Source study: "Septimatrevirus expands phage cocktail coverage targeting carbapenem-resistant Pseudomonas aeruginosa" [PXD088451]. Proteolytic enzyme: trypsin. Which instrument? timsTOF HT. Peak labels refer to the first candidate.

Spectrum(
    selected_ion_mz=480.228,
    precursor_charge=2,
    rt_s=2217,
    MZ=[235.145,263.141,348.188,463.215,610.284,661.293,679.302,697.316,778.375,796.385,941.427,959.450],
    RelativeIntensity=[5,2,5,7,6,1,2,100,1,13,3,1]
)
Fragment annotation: y4 at 348.188 | y5 +D at 463.215 | y6 +F at 610.284 | y7 +S at 697.316 | y8 +V at 796.385 | b2 +YV at 263.141 | y7-H2O at 679.302 | y8-H2O at 778.375 | a2 at 235.145 | precursor at 959.450
What it could be: {"YVSFDGSGK": 0.99}
Calculated mass: 958.4396 Da
Intensity explained: 97%
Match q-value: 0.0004
Order not shown by the fragments: G6-K9